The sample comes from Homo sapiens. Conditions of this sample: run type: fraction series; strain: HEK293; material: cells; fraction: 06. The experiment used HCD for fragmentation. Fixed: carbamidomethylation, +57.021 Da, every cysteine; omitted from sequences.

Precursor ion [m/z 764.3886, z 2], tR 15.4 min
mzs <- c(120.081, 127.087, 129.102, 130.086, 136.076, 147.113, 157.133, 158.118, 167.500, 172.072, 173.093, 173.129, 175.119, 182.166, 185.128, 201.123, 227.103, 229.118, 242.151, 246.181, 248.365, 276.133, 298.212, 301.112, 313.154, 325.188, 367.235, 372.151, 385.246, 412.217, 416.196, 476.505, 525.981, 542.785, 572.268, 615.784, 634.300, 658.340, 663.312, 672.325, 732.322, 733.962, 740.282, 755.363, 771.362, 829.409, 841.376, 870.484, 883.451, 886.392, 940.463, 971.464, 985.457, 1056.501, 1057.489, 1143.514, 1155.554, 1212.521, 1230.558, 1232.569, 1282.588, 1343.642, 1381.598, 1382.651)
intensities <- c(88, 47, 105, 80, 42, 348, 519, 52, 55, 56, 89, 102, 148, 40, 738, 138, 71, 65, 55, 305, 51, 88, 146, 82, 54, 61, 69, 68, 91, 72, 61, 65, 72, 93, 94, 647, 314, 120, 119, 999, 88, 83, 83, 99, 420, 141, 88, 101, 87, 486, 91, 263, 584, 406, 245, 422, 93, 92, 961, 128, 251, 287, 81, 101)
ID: ALLSSAVDHGSDEVK
Estimated probability: 99%
Modifications: none
Precursor error: +3.3 ppm
Share of listed intensity explained: 67%
Protein match: T-complex protein 1 subunit beta (CCT2, P78371)
Residues: 140-154
Observed mass: 1526.763 Da
Order taken from the database: A1-L2, G10-E13
Peak identities: 672.33 (y(13)++), 1230.56 (y(12)+), 185.13 (b(2)+), 615.78 (y(12)++), 985.46 (y(9)+), 157.13 (a(2)+), 886.39 (y(8)+), 771.36 (y(7)+), 1056.50 (y(10)+), 147.11 (y(1)+), 634.30 (y(6)+), 246.18 (y(2)+), 1343.64 (y(13)+), 1282.59 (b(13)+), 298.21 (b(3)+), 201.12 (internal LS), 129.10 (y(1)-H2O+), 173.13 (internal LS-CO), 572.27 (y(11)++), 385.25 (b(4)+), 130.09 (y(1)-NH3+), 367.24 (b(4)-H2O+), 229.12 (internal EV)